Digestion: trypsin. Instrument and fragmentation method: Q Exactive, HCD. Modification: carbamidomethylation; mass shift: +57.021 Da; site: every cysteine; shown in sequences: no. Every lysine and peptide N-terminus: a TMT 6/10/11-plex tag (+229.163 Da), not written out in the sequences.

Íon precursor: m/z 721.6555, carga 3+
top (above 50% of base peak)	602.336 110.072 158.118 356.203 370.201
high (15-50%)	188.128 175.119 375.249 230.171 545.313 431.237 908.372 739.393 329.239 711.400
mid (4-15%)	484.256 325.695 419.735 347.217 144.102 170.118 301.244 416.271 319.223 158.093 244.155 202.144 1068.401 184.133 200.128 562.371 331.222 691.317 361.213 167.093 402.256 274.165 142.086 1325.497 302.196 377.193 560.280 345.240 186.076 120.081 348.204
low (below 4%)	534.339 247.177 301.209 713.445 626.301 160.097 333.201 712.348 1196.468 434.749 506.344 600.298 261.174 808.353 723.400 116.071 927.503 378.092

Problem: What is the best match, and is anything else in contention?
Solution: VSEGHVEQCGCMEGQAR (99%)

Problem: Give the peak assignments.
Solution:
110.072 → Imm-H
158.093 → y1-NH3
175.119 → y1
230.171 → intact tag
301.244 → a1
329.239 → b1
356.203 → y3-H2O
370.201 → b5^2
378.092 → int CGC
416.271 → b2
419.735 → b6^2
431.237 → y4
484.256 → b7^2
545.313 → b3
560.280 → y5
602.336 → b4
691.317 → y6
711.400 → a5
739.393 → b5
908.372 → y8
1068.401 → y9
1196.468 → y10
1325.497 → y11

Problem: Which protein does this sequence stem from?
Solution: Hepatocyte growth factor activator serine protease (Hgfac, Q9R098), residues 217 to 233.